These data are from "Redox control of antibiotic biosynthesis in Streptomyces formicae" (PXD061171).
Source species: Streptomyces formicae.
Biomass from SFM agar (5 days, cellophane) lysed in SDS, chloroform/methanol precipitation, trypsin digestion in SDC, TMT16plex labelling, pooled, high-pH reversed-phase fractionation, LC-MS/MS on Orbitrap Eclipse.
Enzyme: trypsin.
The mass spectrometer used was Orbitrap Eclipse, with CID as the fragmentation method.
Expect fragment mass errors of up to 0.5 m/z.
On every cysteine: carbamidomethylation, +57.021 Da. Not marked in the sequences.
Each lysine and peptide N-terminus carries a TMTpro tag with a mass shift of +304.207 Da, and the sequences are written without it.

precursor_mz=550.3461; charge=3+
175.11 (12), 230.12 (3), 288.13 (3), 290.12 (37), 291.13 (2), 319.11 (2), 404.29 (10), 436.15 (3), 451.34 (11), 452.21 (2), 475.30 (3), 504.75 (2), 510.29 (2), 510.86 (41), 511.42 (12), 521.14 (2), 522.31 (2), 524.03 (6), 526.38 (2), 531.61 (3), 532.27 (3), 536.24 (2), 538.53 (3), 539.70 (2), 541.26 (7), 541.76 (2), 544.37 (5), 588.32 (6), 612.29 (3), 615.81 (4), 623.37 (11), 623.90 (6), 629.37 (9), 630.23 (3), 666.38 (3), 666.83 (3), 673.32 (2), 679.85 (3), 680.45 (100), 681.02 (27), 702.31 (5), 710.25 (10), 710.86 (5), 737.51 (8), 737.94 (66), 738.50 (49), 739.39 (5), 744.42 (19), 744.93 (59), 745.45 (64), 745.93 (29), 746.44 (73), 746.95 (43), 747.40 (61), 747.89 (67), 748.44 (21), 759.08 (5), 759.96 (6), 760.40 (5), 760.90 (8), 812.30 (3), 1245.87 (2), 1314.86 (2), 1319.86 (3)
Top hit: VAIKPLEDR
Probability correct: 0.99
Could also be: none found
Modifications: only the fixed ones
Chemical formula: C62[13C]14H131N15[15N]4O20
Explained intensity: 31%
Bonds covered: 7 of 8
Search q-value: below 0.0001
Protein match: Co-chaperonin GroES (groES, A0A291QE72)
Protein's organism: Streptomyces formicae
Neutral mass: 1648.016 Da
Annotated peaks:
175.11 12 y(1)
230.12 3 unknown
288.13 3 unknown
290.12 37 y(2)
291.13 2 unknown
319.11 2 unknown
404.29 10 b(1)
436.15 3 unknown
451.34 11 unknown
452.21 2 unknown
475.30 3 b(2)
504.75 2 unknown
510.29 2 unknown
510.86 41 b(4)^2
511.42 12 unknown
521.14 2 unknown
522.31 2 unknown
524.03 6 unknown
526.38 2 unknown
531.61 3 y(6)^2
532.27 3 y(4)
536.24 2 unknown
538.53 3 unknown
539.70 2 unknown
541.26 7 unknown
541.76 2 unknown
544.37 5 unknown
588.32 6 b(3)
612.29 3 unknown
615.81 4 unknown
623.37 11 y(8)^2
623.90 6 unknown
629.37 9 y(5)
630.23 3 y(5) 13C
666.38 3 unknown
666.83 3 unknown
673.32 2 unknown
679.85 3 unknown
680.45 100 b(7)^2
681.02 27 unknown
702.31 5 unknown
710.25 10 unknown
710.86 5 unknown
737.51 8 unknown
737.94 66 b(8)^2
738.50 49 unknown
739.39 5 unknown
744.42 19 unknown
744.93 59 unknown
745.45 64 unknown
745.93 29 unknown
746.44 73 unknown
746.95 43 unknown
747.40 61 unknown
747.89 67 unknown
748.44 21 unknown
759.08 5 unknown
759.96 6 unknown
760.40 5 unknown
760.90 8 unknown
812.30 3 unknown
1245.87 2 y(8)
1314.86 2 unknown
1319.86 3 unknown